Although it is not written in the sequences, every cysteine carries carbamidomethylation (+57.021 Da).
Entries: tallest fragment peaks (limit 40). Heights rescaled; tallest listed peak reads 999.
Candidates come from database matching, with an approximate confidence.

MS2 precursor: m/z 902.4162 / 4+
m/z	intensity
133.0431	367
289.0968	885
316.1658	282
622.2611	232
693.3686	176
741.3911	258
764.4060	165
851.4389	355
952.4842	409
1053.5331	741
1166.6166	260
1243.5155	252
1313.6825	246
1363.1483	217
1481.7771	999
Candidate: AGCLEYSTPQGQDCGHTYVPAFITTSAFNKER at M+1, 85%
Modifications: only the fixed ones
Elemental formula: C156H233N43O52S2
Theoretical neutral mass: 3604.6351 Da
Explained intensity: 88%
Protein match: Somatomedin-B and thrombospondin type-1 domain-containing protein (SBSPON, Q8IVN8)
Taxon: Homo sapiens
Measured neutral mass: 3605.636 Da (M+1 peak)
Residues the ladder does not order: A1-C3, L4-V19, P20-A21, F28-R32
Peak identities:
133.0431	367	imm(C(cam))
289.0968	885	b3+
316.1658	282	int(PAF)
622.2611	232	none
693.3686	176	y5+
741.3911	258	y13++
764.4060	165	y6+
851.4389	355	y7+
952.4842	409	y8+
1053.5331	741	y9+
1166.6166	260	y10+
1243.5155	252	none
1313.6825	246	y11+
1363.1483	217	none
1481.7771	999	y13+

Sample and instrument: Sample source (organism): Homo sapiens. Digestion was done with trypsin. Spectra were acquired by HCD fragmentation.